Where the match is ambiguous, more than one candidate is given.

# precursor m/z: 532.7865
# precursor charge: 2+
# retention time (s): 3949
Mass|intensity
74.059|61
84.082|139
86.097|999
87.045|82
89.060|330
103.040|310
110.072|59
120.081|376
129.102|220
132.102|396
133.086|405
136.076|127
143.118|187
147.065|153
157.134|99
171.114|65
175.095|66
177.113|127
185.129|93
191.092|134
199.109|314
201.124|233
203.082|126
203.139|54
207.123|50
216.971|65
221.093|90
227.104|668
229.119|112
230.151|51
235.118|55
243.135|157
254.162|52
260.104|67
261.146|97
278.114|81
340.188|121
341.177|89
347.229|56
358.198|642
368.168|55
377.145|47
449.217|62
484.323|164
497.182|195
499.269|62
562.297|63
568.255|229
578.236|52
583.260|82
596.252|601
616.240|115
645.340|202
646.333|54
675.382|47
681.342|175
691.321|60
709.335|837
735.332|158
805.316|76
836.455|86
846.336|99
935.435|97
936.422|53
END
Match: VENDFLTKV - 35%; or LDHPVLEEL - 35%
Measured neutral mass: 1063.558 Da
Identified fragments (first sequence): {"y3 +TKV": 347.23, "y7": 836.46, "b2 +VE": 229.12, "a2": 201.12, "T immonium": 74.06, "K-NH3 immonium": 84.08, "L/I immonium": 86.10, "F immonium": 120.08}

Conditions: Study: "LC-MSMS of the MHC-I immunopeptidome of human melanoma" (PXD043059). organism=Homo sapiens. Data were acquired on peptides that had not been treated with a protease. For these measurements the instrument was orbitrap.